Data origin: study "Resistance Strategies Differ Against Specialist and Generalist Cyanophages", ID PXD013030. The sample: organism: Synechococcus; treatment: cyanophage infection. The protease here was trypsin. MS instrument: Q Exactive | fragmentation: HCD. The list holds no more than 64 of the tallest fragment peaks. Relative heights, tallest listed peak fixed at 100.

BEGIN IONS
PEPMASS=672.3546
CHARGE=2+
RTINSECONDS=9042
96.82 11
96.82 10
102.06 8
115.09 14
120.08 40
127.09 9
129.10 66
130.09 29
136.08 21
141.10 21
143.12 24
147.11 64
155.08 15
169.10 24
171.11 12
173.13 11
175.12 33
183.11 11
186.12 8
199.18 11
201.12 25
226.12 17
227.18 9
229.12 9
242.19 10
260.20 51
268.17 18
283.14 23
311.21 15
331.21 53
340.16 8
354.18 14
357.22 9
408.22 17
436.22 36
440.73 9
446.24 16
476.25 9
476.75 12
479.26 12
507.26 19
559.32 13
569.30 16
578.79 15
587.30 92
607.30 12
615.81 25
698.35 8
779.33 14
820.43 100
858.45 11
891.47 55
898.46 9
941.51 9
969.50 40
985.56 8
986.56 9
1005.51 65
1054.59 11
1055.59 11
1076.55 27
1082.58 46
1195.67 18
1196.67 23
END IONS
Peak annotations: y1 +R (175.12), y3 +GV (331.21), y4 +D (446.24), y5 +L (559.32), y7 +FN (820.43), y8 +A (891.47), y9 +N (1005.51), y10 +A (1076.55), y11 2+ +P (587.30), y12 2+ +G (615.81), b2 +LG (171.11), b3 +P (268.17), y11-NH3 2+ (578.79), y12-NH3 2+ (607.30), b5-NH3 (436.22), b6-NH3 (507.26), a2 (143.12), int(GP-CO) (127.09), int(PA-CO) (141.10), int(GP) (155.08), int(PA) (169.10), int(LD-CO) (201.12), int(GPA) (226.12), int(LD) (229.12), int(PAN) (283.14), int(GPAN) (340.16), int(PANA) (354.18), imm. F (120.08)
Likeliest peptide: LGPANAFNLDGVR
ID confidence: 0.99
Chemical formula: C59H94N18O18; Theoretical neutral mass: 1342.6993 Da; Error: -3.5 ppm; Share of listed intensity explained: 56%; Bonds covered: 10 of 12